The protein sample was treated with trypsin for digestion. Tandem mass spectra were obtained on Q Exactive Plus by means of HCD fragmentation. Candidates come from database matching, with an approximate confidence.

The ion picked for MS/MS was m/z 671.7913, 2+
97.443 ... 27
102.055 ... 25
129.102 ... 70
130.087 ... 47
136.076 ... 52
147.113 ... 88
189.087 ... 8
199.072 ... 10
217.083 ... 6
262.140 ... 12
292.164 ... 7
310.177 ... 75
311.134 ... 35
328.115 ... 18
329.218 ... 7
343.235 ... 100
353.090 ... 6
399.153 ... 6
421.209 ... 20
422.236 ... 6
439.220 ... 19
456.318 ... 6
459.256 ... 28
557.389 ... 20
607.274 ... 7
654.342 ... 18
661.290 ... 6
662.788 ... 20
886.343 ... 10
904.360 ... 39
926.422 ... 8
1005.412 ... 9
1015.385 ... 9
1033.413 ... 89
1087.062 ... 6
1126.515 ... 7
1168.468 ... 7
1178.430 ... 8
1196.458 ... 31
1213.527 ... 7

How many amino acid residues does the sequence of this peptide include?
11 residues in total.

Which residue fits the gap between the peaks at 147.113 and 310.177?
With a residue mass of 163.063, tyrosine (Y) matches the gap of 163.064.

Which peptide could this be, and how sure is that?
ESEASREDEYK
Confidence: 99%

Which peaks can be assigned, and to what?
  147.113 y1
  310.177 y2
  439.220 y3
  926.422 y7
  1126.515 y9
  1213.527 y10
  607.274 y10++
  217.083 b2
  904.360 b8
  1033.413 b9
  1196.458 b10
  129.102 y1-H2O
  130.087 y1-NH3
  292.164 y2-H2O
  421.209 y3-H2O
  199.072 b2-H2O
  328.115 b3-H2O
  399.153 b4-H2O
  886.343 b8-H2O
  1015.385 b9-H2O
  102.055 a1
  189.087 a2
  1005.412 a9
  662.788 precursor-H2O++
  136.076 Y immonium

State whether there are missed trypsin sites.
Yes; the enzyme missed 1, after R6.